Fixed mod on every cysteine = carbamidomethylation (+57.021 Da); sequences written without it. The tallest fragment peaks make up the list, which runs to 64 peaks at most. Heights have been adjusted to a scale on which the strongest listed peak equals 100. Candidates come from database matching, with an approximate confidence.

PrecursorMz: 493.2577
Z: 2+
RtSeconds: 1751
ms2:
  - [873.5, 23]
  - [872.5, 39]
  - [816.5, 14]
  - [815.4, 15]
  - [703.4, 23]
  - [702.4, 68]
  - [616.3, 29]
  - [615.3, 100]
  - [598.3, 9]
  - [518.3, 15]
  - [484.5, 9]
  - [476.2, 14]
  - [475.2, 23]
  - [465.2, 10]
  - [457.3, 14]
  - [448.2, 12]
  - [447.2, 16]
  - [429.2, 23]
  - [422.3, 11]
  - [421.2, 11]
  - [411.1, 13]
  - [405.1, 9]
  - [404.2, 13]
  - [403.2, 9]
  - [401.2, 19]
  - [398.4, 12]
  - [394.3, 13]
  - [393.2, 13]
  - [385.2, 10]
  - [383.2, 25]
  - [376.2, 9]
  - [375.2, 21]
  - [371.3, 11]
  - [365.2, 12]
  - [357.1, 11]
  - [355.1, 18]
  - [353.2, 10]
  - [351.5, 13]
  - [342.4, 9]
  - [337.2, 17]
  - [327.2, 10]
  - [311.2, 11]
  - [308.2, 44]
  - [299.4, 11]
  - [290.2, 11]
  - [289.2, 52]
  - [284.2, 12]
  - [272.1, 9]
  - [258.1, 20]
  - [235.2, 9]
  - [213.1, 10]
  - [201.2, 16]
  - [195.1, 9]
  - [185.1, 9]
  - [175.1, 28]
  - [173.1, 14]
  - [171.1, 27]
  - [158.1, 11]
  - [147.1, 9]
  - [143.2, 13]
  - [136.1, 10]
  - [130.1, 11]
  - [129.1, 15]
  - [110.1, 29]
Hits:
* LGLSPNDNR (confident, 99%)
Molecular formula: C40H68N14O15 | Precursor mass error: +2.0 ppm | Cleavages seen: 8 of 8 | From protein: propanoyl-CoA C-acyltransferase (Tb08.26A17.500, Q57XD5) | Observed mass: 984.501 Da | Order not shown by the fragments: none
What each peak is:
mz,ion
143.2,a2
158.1,y1-NH3
171.1,b2
175.1,y1
272.1,y2-NH3
284.2,b3
289.2,y2
308.2,y5++
371.3,b4
404.2,y3
484.5,p-H2O++
518.3,y4
598.3,y5-NH3
615.3,y5
616.3,y5 13C
702.4,y6
703.4,y6 13C
815.4,y7
872.5,y8
873.5,y8 13C

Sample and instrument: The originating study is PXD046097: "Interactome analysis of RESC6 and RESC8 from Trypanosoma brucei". The biological material was derived from Trypanosoma brucei. The sample: strain: procyclic form 29-13; material: mitochondrial extract; extract: streptavidin pulldown of biotinylated proteins; genotype: RESC6-TurboID, RESC14 RNAi. For digestion, trypsin was used. Instrument used: Orbitrap Fusion Lumos. Fragmentation used: HCD. Fragment m/z values are accurate only to about 0.5.